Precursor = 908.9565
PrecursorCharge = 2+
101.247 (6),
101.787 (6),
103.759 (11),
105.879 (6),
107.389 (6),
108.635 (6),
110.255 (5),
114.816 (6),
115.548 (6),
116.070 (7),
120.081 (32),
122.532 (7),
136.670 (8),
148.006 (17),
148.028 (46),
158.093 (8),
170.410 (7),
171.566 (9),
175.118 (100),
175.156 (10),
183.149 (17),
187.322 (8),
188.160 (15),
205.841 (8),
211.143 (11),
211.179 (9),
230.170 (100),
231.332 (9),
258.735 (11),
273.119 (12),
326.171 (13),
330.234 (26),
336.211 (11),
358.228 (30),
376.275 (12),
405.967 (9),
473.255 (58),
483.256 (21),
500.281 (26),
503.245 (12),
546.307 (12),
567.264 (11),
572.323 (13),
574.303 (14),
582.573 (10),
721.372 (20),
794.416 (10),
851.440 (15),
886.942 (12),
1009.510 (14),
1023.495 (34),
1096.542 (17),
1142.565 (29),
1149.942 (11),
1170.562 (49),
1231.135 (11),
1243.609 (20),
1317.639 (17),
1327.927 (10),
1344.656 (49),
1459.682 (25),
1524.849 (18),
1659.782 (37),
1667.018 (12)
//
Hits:
1. [+229.1629]-QDTFSGTGFFPLDR | secure
Monoisotopic mass: 1815.8995 Da; Error: -0.6 ppm; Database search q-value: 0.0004; Protein match: Ubiquitin carboxyl-terminal hydrolase 15 (Usp15, Q8R5H1); Neutral mass: 1815.898 Da; Order not fixed by the main ion series: G6-T7, P11-D13
Ion assignments:
m/z 175.118: y1
m/z 230.170: whole tag
m/z 473.255: b2
m/z 1170.562: b9
m/z 1344.656: y12
m/z 1023.495: b8
m/z 120.081: immonium F
m/z 358.228: b1
m/z 1142.565: a9
m/z 500.281: y4
m/z 330.234: a1
m/z 1459.682: y13
m/z 483.256: y4-NH3
m/z 721.372: b4
m/z 1243.609: y11
m/z 1317.639: b10
m/z 183.149: internal PL-CO
m/z 1096.542: y10
m/z 851.440: y7
m/z 1009.510: y9
m/z 574.303: b3
m/z 326.171: internal PLD
m/z 546.307: a3
m/z 273.119: y2-NH3
m/z 211.143: internal PL
m/z 794.416: y6
m/z 158.093: y1-NH3

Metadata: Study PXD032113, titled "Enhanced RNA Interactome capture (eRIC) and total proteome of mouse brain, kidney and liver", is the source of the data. The sample comes from Mus musculus. The sample: strain: C57BL/6J; genotype: wild type. Enzyme: trypsin. Mass spectrometer: Orbitrap Fusion Lumos.